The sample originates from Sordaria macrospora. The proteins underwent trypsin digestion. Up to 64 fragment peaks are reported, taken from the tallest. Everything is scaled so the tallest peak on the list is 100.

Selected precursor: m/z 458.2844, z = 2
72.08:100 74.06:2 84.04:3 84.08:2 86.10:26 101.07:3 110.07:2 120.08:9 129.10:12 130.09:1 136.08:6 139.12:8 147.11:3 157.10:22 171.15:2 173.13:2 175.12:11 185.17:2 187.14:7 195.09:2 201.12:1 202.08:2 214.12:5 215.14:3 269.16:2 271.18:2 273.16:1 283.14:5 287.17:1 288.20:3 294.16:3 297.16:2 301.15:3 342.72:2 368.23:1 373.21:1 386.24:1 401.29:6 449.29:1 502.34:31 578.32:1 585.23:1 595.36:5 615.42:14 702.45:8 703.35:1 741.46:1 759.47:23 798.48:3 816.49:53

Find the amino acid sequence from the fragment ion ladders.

Neutral mass 914.554 Da (precursor m/z 458.2844, 2+).

With water plus a proton (19.018) as the starting point, the y ladder from the C-terminus reads:
y1 175.12: +156.10 = R
y2 288.20: +113.08 = L/I
y3 401.29: +113.09 = L/I
y4 502.34: +101.05 = T
y5 615.42: +113.08 = L/I
y6 702.45: +87.03 = S
y7 759.47: +57.02 = G
y8 816.49: +57.02 = G
From the last y ion to the whole peptide (MH+): 99.07 = V

b fragments, read from the N-terminus, starting with one proton (1.007):
b(n) 157.10: +156.09 = tentatively R, or G + V, order unknown
b(n) 214.12: +57.02 = G
b(n) 301.15: +87.03 = S
b(n) 741.46: +440.31 = an unread stretch
Interval from the last b ion to the full peptide (MH+ less H2O): 156.09 = R

VGGSITLLR is the matched peptide, and its calculated mass is 914.555 Da. The masses do not tell L from I, so that choice is not read from the ladders.

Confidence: 99%
Identified fragments: [(175.12, "y1"), (288.20, "y2"), (401.29, "y3"), (502.34, "y4"), (615.42, "y5"), (702.45, "y6"), (759.47, "y7"), (816.49, "y8"), (157.10, "b2"), (214.12, "b3"), (301.15, "b4"), (741.46, "b8"), (271.18, "y2-NH3"), (342.72, "y6-H2O^2"), (798.48, "y8-H2O"), (283.14, "b4-H2O"), (129.10, "a2"), (273.16, "a4"), (173.13, "internal SI-CO"), (187.14, "internal IT-CO"), (201.12, "internal SI"), (202.08, "internal GGS"), (215.14, "internal IT"), (72.08, "imm. V"), (74.06, "imm. T"), (86.10, "imm. L/I")]